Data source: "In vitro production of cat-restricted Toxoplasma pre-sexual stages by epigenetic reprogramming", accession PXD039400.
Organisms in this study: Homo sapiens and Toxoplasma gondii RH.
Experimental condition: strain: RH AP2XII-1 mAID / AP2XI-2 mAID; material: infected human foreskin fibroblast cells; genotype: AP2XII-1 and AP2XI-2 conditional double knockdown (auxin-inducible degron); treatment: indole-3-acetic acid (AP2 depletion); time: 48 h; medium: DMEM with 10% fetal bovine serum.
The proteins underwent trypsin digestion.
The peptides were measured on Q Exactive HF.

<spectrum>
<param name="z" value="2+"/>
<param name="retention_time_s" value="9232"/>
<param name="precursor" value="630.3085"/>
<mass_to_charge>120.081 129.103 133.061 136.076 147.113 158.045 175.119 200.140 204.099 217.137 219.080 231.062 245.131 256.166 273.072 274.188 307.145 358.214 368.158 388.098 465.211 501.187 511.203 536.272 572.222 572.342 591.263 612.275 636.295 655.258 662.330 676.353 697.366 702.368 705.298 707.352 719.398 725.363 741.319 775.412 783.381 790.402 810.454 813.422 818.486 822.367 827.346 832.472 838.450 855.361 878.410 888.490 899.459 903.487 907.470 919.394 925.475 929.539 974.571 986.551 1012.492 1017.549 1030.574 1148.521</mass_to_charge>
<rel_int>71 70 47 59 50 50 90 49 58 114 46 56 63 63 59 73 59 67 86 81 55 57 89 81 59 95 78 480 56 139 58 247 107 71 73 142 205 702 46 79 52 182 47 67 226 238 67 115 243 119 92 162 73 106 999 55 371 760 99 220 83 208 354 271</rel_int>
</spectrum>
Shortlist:
  HTEPFLLSMAN: 99%
PTMs: none; Molecular formula: C56H86N14O17S; Calculated monoisotopic mass: 1258.6016 Da; Precursor error: +0.7 ppm; Intensity explained: 37%; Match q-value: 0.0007; Observed mass: 1258.602 Da; Cleavage: one end was not made by the enzyme; Residues whose order the peaks leave open: H1-E3
Explained peaks: imm. F (120.081), y1 (133.061), y2 (204.099), int. PFL (358.214), b3 (368.158), b4 (465.211), b5 (612.275), a6 (697.366), b6-H2O (707.352), b6 (725.363), a7 (810.454), b7 (838.450), b8-H2O (907.470), b8 (925.475)